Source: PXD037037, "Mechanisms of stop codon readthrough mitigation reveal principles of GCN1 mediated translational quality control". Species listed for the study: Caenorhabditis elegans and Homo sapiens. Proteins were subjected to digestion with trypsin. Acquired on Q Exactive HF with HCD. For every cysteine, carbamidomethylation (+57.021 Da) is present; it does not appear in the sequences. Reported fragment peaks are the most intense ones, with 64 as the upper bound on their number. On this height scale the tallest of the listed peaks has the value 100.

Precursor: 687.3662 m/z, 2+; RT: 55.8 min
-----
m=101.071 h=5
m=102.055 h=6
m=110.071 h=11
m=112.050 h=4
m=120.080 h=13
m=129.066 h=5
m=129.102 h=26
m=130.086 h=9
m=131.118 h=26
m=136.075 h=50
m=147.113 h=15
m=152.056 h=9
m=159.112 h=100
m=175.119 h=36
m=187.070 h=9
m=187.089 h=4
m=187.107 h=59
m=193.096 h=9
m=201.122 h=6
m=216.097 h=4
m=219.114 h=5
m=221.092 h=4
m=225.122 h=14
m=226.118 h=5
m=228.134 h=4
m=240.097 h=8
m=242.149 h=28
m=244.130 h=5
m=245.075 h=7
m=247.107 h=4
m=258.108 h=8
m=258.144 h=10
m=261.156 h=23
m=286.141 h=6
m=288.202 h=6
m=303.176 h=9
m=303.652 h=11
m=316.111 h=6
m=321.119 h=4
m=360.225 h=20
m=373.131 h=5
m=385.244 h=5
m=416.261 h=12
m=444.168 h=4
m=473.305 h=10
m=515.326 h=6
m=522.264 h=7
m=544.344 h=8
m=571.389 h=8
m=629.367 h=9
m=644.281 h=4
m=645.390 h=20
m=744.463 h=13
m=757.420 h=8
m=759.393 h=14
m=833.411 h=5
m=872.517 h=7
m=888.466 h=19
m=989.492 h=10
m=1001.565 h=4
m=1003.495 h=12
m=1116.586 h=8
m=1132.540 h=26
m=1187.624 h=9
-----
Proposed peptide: SVADEQVTAIVNK (confidence 0.99)
Elemental formula: C58H100N16O22; Error: -1.4 ppm; Share of listed intensity explained: 46%; Cleavages seen: 11 of 12; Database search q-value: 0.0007; Organism: Homo sapiens
Fragment matches: 101.071 immonium Q | 102.055 immonium E | 129.102 y1-H2O | 130.086 y1-NH3 | 147.113 y1 | 159.112 a2 | 187.107 b2 | 244.130 y2-NH3 | 258.144 b3 | 261.156 y2 | 286.141 VAD internal | 316.111 ADE internal | 360.225 y3 | 385.244 VTAI internal | 444.168 ADEQ internal | 473.305 y4 | 544.344 y5 | 645.390 y6 | 744.463 y7 | 872.517 y8 | 1001.565 y9 | 1116.586 y10 | 1187.624 y11